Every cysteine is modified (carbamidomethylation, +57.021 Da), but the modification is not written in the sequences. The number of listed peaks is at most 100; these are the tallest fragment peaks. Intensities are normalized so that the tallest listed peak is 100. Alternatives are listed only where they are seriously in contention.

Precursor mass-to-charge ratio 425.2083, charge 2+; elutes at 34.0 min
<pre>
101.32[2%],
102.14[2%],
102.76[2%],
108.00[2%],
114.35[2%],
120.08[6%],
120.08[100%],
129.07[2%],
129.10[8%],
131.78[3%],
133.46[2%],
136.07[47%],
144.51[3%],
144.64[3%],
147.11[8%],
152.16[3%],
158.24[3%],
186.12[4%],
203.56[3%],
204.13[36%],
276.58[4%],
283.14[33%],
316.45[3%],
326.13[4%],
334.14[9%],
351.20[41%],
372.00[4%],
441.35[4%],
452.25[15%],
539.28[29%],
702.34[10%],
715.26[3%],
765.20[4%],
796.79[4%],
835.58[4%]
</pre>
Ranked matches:
- FYSTFGK (prob. 0.99)
Modified residues: none
Formula: C42H56N8O11
Monoisotopic mass: 848.4069 Da
Matched intensity: 80%
Bond coverage: 6 of 6
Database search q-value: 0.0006
Precursor neutral mass: 848.402 Da
Fragment ions: 120.08 = imm(F), 129.10 = y(1)-H2O, 136.07 = imm(Y), 147.11 = y(1), 186.12 = y(2)-H2O, 204.13 = y(2), 283.14 = a(2), 351.20 = y(3), 452.25 = y(4), 539.28 = y(5), 702.34 = y(6)

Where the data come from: Proteolysis was carried out with trypsin. The fragmentation method was HCD, and the measurements were made on Orbitrap Fusion Lumos.